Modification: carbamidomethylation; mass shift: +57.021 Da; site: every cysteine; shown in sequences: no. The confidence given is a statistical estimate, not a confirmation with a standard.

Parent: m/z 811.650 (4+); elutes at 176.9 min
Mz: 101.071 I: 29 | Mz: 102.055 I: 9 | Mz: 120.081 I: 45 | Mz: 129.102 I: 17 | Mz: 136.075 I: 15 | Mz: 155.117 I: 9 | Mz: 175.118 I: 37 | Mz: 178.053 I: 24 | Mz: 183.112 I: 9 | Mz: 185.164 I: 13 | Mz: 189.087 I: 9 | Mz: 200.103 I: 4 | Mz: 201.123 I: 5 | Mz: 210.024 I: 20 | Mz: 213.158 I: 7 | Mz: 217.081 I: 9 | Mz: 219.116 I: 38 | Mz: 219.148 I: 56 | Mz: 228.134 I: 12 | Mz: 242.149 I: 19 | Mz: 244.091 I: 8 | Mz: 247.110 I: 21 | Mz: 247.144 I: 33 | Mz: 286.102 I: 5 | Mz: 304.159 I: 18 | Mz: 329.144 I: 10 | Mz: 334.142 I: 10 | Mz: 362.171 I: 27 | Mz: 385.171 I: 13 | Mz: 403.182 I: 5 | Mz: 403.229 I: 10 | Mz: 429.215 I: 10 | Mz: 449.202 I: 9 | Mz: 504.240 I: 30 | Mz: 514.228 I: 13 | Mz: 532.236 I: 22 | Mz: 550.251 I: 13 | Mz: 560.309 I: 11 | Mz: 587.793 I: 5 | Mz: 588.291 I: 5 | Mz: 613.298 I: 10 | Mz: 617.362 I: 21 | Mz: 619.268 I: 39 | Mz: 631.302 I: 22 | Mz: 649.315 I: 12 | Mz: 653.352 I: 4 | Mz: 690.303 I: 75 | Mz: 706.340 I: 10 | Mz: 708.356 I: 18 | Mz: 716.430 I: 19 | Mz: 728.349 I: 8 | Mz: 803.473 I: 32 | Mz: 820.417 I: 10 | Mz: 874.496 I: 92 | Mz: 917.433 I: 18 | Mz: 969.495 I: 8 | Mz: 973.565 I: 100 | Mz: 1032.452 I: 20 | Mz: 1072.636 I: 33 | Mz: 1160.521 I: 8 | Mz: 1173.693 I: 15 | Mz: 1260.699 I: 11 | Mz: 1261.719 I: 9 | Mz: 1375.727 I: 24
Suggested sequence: M[Oxidation]VSLLQEKNDLQLQVQAEQDNLADAEER, 90%
PTMs: oxidation on M1; Calculated monoisotopic mass: 3242.5725 Da; Matched intensity: 34%; Bond coverage: 13 of 27; Measured neutral mass: 3242.571 Da; Residues whose order the peaks leave open: M1-V2, Q6-D10, L11-Q12, L13-E18, N21-L22, A25-E26
Fragment matches: 690.303: y(6) | 619.268: y(5) | 219.116: a(2) | 175.118: y(1) | 504.240: y(4) | 101.071: imm. Q | 247.110: b(2) | 1032.452: y(9) | 708.356: b(12)^2+ | 304.159: y(2) | 917.433: y(8) | 560.309: b(5) | 429.215: b(4)-H2O | 820.417: b(14)-NH3^2+ | 334.142: b(3) | 329.144: int(QAE) | 183.112: b(2)-CH4SO | 102.055: imm. E | 1160.521: y(10) | 969.495: b(17)-NH3^2+ | 588.291: b(10)^2+ iso1 | 587.793: b(10)^2+

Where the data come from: Species listed for the study: Homo sapiens and Mus musculus. Sample conditions: material: heart; time: neonatal (postnatal day 1); extract: mitochondria-enriched protein extract. Peptides were produced with trypsin as the protease. Measurements were performed with Q Exactive as the instrument.